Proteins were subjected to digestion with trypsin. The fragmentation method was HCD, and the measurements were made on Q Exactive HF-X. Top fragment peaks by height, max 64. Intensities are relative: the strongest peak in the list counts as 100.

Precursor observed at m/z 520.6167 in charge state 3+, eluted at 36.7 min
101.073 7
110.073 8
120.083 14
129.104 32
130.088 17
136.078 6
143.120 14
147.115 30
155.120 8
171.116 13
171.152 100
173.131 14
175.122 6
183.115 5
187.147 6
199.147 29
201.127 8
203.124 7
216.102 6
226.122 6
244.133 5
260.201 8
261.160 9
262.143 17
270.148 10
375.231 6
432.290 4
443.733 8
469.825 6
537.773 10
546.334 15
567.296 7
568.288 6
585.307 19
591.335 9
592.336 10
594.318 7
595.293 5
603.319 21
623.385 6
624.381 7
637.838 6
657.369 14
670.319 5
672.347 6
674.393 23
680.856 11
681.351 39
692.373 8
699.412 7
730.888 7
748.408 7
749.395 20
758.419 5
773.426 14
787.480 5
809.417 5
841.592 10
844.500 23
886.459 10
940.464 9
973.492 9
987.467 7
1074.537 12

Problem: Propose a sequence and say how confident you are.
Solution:
  VVSSITSHGPGYLN(+0.98)K 98%

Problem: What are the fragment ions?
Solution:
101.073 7 n/a
110.073 8 H immonium
120.083 14 n/a
129.104 32 y1-H2O+
130.088 17 y1-NH3+
136.078 6 Y immonium
143.120 14 n/a
147.115 30 y1+
155.120 8 n/a
171.116 13 n/a
171.152 100 a2+
173.131 14 internal SI-CO
175.122 6 n/a
183.115 5 internal SI-H2O
187.147 6 n/a
199.147 29 b2+
201.127 8 internal SI
203.124 7 n/a
216.102 6 n/a
226.122 6 n/a
244.133 5 y2-H2O+
260.201 8 n/a
261.160 9 n/a
262.143 17 y2+
270.148 10 n/a
375.231 6 y3+
432.290 4 n/a
443.733 8 y8++
469.825 6 n/a
537.773 10 y10++
546.334 15 n/a
567.296 7 n/a
568.288 6 n/a
585.307 19 y11-H2O++
591.335 9 n/a
592.336 10 n/a
594.318 7 y11++
595.293 5 n/a
603.319 21 n/a
623.385 6 n/a
624.381 7 n/a
637.838 6 y12++
657.369 14 n/a
670.319 5 n/a
672.347 6 y13-H2O++
674.393 23 n/a
680.856 11 n/a
681.351 39 y13++
692.373 8 y6+
699.412 7 n/a
730.888 7 y14++
748.408 7 n/a
749.395 20 y7+
758.419 5 n/a
773.426 14 n/a
787.480 5 n/a
809.417 5 n/a
841.592 10 n/a
844.500 23 n/a
886.459 10 y8+
940.464 9 n/a
973.492 9 y9+
987.467 7 n/a
1074.537 12 y10+

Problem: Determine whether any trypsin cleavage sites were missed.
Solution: No site was missed.

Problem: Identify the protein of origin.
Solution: Formate acetyltransferase (pflB, A0A2X0QM41, Brochothrix thermosphacta), residues 83 to 97; number of other genes with the same peptide: 1.

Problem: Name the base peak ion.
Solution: m/z 171.152 is due to a2+, that is, the first 2 residues (VV), charge 1+, minus CO.

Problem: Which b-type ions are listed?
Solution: b2.